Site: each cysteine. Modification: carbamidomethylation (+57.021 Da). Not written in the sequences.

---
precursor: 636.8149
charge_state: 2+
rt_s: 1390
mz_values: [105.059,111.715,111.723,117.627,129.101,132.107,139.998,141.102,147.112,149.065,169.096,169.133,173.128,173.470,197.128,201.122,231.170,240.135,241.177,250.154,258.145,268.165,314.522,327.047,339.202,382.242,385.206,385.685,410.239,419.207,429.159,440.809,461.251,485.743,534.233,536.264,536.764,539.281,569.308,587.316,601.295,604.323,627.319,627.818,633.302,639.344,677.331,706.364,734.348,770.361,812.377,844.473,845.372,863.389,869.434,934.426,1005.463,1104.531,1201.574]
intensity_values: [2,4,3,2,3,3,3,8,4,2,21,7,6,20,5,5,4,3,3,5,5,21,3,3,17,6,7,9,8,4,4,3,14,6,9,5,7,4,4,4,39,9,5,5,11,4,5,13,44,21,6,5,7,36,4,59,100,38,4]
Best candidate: APVAAEGSEWQK (99%)
Monoisotopic mass: 1271.6146 Da; Mass error: +0.5 ppm; Cleavages seen: 9 of 11; Species: Schizosaccharomyces japonicus; Residues the ladder does not order: S8-E9, W10-Q11
Peak labels: 147.112 is y1; 461.251 is y3; 677.331 is y5; 734.348 is y6; 863.389 is y7; 934.426 is y8; 1005.463 is y9; 1104.531 is y10; 1201.574 is y11; 601.295 is y11 2+; 169.096 is b2; 268.165 is b3; 339.202 is b4; 410.239 is b5; 539.281 is b6; 812.377 is b9; 129.101 is y1-H2O; 258.145 is y2-NH3; 845.372 is y7-H2O; 250.154 is b3-H2O; 141.102 is a2; 382.242 is a5; 169.133 is internal PV-CO; 197.128 is internal PV

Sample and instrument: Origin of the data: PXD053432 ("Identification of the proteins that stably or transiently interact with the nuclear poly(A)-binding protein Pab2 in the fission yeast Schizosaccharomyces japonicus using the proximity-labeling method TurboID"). Sample organism: Schizosaccharomyces japonicus. Sample details: material: vegetative cells; genotype: Pab2-TurboID fusion; treatment: bait: Pab2-TurboID proximity labeling; extract: streptavidin enrichment of biotinylated proteins. The digest was prepared with trypsin. Spectra were acquired by HCD fragmentation; the instrument was Orbitrap Fusion.